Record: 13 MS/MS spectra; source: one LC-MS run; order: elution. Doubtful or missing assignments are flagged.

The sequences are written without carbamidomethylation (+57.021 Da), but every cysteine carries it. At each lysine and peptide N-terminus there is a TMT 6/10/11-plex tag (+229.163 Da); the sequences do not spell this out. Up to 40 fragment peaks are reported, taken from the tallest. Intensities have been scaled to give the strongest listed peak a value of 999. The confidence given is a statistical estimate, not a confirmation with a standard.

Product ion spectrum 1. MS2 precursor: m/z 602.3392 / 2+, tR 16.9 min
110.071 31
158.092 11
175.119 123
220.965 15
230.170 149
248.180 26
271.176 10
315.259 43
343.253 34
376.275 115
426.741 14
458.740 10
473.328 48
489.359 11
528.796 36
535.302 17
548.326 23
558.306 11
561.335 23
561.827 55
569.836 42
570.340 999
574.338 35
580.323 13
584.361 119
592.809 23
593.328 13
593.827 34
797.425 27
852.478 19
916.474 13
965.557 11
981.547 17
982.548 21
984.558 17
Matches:
  LM[Oxidation]TTSHIR: strong, 90%
Peak labels: y1 175.119; b1 343.253; b6 916.474; b6^2+ 458.740; y1-NH3 158.092; y2-NH3 271.176; y7-CH4SO 797.425; b6-CH4SO 852.478; b7-CH4SO 965.557; a1 315.259; precursor-CH4SO^2+ 570.340; precursor-H2O^2+ 593.328; precursor-NH3^2+ 593.827; imm(H) 110.071; intact tag 230.170

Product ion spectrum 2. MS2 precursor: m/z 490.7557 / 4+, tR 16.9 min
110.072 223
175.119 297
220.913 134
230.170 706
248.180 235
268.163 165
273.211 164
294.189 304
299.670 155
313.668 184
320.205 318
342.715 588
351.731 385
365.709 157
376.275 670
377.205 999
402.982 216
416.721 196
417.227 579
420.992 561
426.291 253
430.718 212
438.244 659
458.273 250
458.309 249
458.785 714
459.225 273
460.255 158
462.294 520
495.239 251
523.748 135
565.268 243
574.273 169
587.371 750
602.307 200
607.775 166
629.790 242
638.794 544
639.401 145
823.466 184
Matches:
  CGYLHEGTEPPNK: very strong, 99%
Peak labels: y1 376.275; y3 587.371; y3^2+ 294.189; y4^2+ 342.715; b5^2+ 430.718; b6^2+ 495.239; b7^2+ 523.748; b8^2+ 574.273; b9^2+ 638.794; b8-H2O^2+ 565.268; b9-H2O^2+ 629.790; imm(H) 110.072; intact tag 230.170

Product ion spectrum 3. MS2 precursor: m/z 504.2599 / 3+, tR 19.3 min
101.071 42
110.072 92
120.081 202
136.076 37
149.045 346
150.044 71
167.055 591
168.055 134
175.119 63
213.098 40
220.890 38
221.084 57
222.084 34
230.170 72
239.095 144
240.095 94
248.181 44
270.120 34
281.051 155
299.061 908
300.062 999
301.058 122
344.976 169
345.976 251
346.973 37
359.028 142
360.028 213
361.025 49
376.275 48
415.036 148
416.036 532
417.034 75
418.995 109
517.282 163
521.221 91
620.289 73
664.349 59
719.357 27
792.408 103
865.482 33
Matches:
  TGEFQVVGGHGHG: strong, 90%
Peak labels: y2 213.098; y3 270.120; y6 521.221; y7 620.289; y8 719.357; b3 517.282; b4 664.349; b5 792.408; imm(Q) 101.071; imm(H) 110.072; imm(F) 120.081; intact tag 230.170

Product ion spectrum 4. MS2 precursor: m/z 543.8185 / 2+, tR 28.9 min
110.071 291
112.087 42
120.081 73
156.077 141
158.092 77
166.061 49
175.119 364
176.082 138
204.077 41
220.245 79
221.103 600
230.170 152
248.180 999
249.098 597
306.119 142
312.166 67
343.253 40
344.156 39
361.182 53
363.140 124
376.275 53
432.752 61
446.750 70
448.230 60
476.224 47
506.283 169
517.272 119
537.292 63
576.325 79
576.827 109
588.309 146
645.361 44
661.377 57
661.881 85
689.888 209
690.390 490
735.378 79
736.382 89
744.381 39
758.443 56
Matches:
  LCAALPGR: strong, 90%
Peak labels: y1 175.119; y7 744.381; b1 343.253; b4 645.361; b5 758.443; y1-NH3 158.092; y3-NH3 312.166; imm(R-NH3) 112.087; intact tag 230.170

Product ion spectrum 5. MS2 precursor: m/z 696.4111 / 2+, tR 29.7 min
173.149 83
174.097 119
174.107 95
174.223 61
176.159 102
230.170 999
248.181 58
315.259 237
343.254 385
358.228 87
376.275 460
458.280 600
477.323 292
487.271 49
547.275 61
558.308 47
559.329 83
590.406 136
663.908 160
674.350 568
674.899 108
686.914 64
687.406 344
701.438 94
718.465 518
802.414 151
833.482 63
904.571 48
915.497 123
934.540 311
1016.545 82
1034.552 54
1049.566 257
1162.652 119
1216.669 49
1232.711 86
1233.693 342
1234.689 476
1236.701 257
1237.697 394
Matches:
  IDTDQLTK: very strong, 99%
Peak labels: y1 376.275; y2 477.323; y3 590.406; y4 718.465; y6 934.540; y7 1049.566; b1 343.254; b2 458.280; b3 559.329; b4 674.350; b5 802.414; b6 915.497; b7 1016.545; y4-NH3 701.438; a1 315.259; precursor-H2O^2+ 687.406; intact tag 230.170

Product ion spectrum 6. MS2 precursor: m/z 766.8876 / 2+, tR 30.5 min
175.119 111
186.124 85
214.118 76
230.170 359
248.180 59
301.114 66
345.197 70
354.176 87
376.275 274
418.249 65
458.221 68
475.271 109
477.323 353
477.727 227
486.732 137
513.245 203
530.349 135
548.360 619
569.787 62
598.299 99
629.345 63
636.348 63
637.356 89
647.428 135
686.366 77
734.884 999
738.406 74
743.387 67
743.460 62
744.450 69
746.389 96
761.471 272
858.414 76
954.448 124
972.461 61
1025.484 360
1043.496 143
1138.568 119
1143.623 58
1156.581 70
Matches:
  DLGLM[Oxidation]QEYYR: weak, 60%
Peak labels: y1 175.119; b1 345.197; precursor-CH4SO^2+ 734.884; intact tag 230.170

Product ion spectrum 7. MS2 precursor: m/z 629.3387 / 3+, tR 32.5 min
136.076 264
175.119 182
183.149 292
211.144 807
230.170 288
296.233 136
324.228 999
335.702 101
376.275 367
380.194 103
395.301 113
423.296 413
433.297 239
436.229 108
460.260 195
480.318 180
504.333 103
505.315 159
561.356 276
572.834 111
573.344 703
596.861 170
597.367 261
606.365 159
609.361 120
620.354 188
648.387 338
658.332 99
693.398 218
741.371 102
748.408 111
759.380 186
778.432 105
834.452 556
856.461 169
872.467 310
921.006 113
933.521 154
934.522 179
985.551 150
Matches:
  TELPPQNEQAIFNR: strong, 90%
Peak labels: y1 175.119; y3 436.229; y5 620.354; y6 748.408; b2 460.260; b3 573.344; intact tag 230.170

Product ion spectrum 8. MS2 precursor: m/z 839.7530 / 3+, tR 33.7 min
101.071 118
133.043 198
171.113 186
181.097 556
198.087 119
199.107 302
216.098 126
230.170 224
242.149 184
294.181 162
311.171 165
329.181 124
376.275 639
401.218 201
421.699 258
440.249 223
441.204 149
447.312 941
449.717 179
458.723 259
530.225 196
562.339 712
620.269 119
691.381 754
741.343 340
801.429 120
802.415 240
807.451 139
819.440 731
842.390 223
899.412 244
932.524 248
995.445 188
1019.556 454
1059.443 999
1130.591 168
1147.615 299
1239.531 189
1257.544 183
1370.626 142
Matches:
  SGM[Oxidation]GYTGCPTIQSLQEDAK: very strong, 99%
Peak labels: y1 376.275; y2 447.312; y3 562.339; y4 691.381; y5 819.440; y6 932.524; y7 1019.556; y8 1147.615; b5 741.343; b6 842.390; b7 899.412; b8 1059.443; b10 1257.544; b11 1370.626; y5-H2O 801.429; y5-NH3 802.415; y5-H2O^2+ 401.218; y8-NH3 1130.591; b8-CH4SO 995.445; b10-H2O 1239.531; int. PT-CO 171.113; int. PT-H2O 181.097; int. QS-H2O 198.087; int. PT 199.107; int. QS 216.098; int. IQ 242.149; int. IQS-H2O 311.171; int. IQS 329.181; int. PTIQ 440.249; imm(Q) 101.071; imm(C(cam)) 133.043; intact tag 230.170

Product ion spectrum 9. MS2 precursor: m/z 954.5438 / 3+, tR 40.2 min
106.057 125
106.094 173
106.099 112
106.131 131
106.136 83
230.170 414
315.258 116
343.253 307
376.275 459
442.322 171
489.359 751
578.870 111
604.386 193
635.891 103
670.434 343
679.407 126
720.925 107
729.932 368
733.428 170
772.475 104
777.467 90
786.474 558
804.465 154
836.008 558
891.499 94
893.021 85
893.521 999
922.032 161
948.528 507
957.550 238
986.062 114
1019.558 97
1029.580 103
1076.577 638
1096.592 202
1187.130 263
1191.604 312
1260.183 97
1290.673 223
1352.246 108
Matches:
  IVIDKENSTIVDGAGSAEDIK: very strong, 99%
Peak labels: y1 376.275; y2 489.359; y3 604.386; y4 733.428; y5 804.465; y6 891.499; y7 948.528; y8 1019.558; y9 1076.577; y10 1191.604; y11 1290.673; y17^2+ 1096.592; y20^2+ 1260.183; b1 343.253; b2 442.322; b4 670.434; b6^2+ 578.870; b7^2+ 635.891; b8^2+ 679.407; b9^2+ 729.932; b10^2+ 786.474; b11^2+ 836.008; b12^2+ 893.521; b13^2+ 922.032; b14^2+ 957.550; b15^2+ 986.062; b16^2+ 1029.580; b19^2+ 1187.130; b9-H2O^2+ 720.925; b10-H2O^2+ 777.467; a1 315.258; intact tag 230.170

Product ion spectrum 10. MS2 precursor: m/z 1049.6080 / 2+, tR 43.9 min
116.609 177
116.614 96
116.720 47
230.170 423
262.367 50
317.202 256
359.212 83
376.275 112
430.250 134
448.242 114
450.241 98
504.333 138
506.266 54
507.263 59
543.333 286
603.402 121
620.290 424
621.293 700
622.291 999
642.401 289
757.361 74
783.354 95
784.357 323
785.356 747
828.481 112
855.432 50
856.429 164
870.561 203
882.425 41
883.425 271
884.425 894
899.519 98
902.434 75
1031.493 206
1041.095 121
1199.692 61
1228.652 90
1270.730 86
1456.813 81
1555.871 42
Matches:
  EAIVWATNNPGIVQK: very strong, 99%
Peak labels: y1 376.275; y2 504.333; y3 603.402; y6 870.561; y9 1199.692; y10 1270.730; y11 1456.813; y12 1555.871; b1 359.212; b2 430.250; b3 543.333; b4 642.401; b5 828.481; b6 899.519; b9 1228.652; precursor-NH3^2+ 1041.095; intact tag 230.170

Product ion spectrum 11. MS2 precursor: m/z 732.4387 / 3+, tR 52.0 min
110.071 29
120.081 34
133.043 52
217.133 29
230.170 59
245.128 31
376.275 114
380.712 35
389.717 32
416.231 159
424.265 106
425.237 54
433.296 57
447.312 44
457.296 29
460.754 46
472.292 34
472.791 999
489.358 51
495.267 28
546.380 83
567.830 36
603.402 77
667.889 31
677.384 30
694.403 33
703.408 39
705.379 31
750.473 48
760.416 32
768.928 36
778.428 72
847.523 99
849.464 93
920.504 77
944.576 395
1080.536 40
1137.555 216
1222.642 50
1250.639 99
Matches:
  KYSPAEISAMILGK: strong, 90%
Peak labels: y1 376.275; y2 433.296; y3 546.380; b6^2+ 567.830; b8^2+ 667.889; b9^2+ 703.408; b10^2+ 768.928; b9-H2O^2+ 694.403; b10-NH3^2+ 760.416; intact tag 230.170
Looks chimeric with: LNYGTAACGIPPFNLK [z=3] - b2 457.296; y2 489.358; y3 603.402; b4 677.384; y4 750.473; b5 778.428; y5 847.523; b6 849.464; b7 920.504; y6 944.576; b8 1080.536; b9 1137.555; b10 1250.639

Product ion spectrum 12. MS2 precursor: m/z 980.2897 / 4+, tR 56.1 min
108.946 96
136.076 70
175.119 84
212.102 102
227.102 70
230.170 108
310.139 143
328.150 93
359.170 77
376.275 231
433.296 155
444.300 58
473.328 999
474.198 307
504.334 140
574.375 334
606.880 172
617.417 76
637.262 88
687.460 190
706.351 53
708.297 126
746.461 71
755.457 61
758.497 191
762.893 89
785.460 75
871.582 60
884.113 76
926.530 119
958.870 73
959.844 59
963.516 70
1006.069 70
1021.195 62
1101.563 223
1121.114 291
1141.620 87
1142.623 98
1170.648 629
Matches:
  NPALVMKPIETQTETEVPNFDYAIALTPK: strong, 90%
Peak labels: y1 376.275; y2 473.328; y3 574.375; y4 687.460; y5 758.497; y6 871.582; b7^2+ 606.880; b14^2+ 1006.069; b16^2+ 1121.114; b17^2+ 1170.648; int. PN 212.102; int. PNF 359.170; int. PNFD 474.198; int. PNFDY 637.262; int. PNFDYA 708.297; imm(Y) 136.076; intact tag 230.170

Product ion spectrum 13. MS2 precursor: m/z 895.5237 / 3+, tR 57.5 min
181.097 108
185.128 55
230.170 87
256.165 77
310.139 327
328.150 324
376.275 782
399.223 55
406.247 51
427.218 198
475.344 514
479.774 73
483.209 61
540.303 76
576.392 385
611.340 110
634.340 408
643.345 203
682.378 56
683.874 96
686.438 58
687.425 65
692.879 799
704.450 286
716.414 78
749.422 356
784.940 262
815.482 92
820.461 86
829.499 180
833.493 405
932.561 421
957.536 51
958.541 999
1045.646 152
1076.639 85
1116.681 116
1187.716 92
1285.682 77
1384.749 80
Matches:
  AINSTLEPTEVIAAIVEQTVK: very strong, 99%
Peak labels: y1 376.275; y2 475.344; y3 576.392; y4 704.450; y5 833.493; y6 932.561; y7 1045.646; y8 1116.681; y9 1187.716; y13^2+ 815.482; b5 716.414; b6 829.499; b7 958.541; b10 1285.682; b11 1384.749; y4-H2O 686.438; y4-NH3 687.425; int. IA 185.128; int. IAA 256.165; int. EPT-H2O 310.139; int. EPT 328.150; int. PTEV 427.218; int. PTEVI 540.303; int. PTEVIA 611.340; intact tag 230.170

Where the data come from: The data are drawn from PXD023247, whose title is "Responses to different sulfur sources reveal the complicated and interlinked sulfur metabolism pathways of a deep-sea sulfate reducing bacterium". Species of origin: Oceanidesulfovibrio marinus. Sample conditions: run type: fraction series; strain: CS1; material: cells. Peptides were generated by digestion with trypsin. The peptide ions were fragmented by HCD; the mass spectrometer was Q Exactive Plus.